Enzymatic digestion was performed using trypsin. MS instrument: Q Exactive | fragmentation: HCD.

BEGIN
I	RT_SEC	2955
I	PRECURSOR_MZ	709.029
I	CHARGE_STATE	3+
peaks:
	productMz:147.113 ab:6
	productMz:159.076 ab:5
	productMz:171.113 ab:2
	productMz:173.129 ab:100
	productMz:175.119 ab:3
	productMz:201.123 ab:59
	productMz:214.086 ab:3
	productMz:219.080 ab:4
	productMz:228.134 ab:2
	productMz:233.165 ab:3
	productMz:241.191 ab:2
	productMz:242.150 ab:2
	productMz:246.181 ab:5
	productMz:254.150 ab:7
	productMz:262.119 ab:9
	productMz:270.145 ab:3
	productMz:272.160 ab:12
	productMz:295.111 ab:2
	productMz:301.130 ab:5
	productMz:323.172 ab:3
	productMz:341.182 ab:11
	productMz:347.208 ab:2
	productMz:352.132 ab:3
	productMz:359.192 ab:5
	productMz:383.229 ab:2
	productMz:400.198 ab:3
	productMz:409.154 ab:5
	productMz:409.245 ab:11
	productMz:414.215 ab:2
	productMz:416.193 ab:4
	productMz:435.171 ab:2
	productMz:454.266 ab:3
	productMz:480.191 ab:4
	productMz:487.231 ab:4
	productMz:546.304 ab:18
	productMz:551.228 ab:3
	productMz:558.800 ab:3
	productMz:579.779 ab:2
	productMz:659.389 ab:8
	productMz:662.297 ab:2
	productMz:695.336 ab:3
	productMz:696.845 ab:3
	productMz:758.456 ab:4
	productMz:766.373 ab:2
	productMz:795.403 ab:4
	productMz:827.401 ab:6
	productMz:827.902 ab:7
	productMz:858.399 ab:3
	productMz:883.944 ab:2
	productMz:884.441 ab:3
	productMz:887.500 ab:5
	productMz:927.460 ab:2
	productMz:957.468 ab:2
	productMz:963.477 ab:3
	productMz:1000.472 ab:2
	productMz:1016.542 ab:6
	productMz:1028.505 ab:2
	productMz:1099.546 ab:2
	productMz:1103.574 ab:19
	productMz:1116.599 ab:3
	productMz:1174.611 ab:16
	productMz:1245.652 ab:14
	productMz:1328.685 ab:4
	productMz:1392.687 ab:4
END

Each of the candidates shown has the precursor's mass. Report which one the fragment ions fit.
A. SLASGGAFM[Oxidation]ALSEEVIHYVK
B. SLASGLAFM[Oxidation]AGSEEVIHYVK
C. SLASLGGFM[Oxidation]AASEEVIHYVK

It's C: SLASLGGFM[Oxidation]AASEEVIHYVK.

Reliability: firm, 99%
Marked peaks:
ion	m/z
y1	147.11
y2	246.18
y3	409.25
y4	546.30
y5	659.39
y6	758.46
y7	887.50
y8	1016.54
y9	1103.57
y10	1174.61
y11	1245.65
y12	1392.69
y12 2+	696.85
y15 2+	827.40
y16 2+	883.94
y17 2+	927.46
b2	201.12
b3	272.16
b4	359.19
y12-CH4SO	1328.69
y15-CH4SO 2+	795.40
b3-H2O	254.15
b4-H2O	341.18
b5-H2O	454.27
a2	173.13
AS internal	159.08
LG internal	171.11
M[Oxidation]A internal	219.08
LGG internal	228.13
GGF internal	262.12
FM[Oxidation] internal	295.11
HY internal	301.13
GFM[Oxidation] internal	352.13
HYV internal	400.20
GGFM[Oxidation] internal	409.15
IHY internal	414.22
y15 2+ isotope	827.90
y16 2+ isotope	884.44